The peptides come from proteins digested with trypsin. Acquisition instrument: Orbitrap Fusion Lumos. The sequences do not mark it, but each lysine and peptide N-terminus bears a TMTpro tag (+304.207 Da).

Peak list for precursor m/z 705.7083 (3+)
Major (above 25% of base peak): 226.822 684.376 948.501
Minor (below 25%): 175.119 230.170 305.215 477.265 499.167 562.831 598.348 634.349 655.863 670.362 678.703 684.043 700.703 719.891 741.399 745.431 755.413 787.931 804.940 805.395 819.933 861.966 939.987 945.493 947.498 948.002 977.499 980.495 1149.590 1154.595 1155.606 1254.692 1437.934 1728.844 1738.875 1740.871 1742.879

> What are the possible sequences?
GDKNTADGAAVNAM[Oxidation]R (secure, 99%)

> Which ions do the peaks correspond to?
  684.376 b8^2
  741.399 y8-64
  655.863 b7^2
  755.413 b10^2
  861.966 b12^2
  719.891 b9^2
  787.931 y13-64^2
  805.395 y8
  175.119 y1
  804.940 b11^2
  477.265 b2
  598.348 b6^2
  562.831 b5^2
  305.215 intact tag
  819.933 y13^2

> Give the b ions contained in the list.
b2, b5, b6, b7, b8, b9, b10, b11 and b12.

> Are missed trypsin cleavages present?
1 (after K3).

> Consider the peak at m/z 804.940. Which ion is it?
m/z: 804.940 | Ion: b11^2 | Description: the first 11 residues (GDKNTADGAAV), charge 2+

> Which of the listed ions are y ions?
y1, y8 and y13.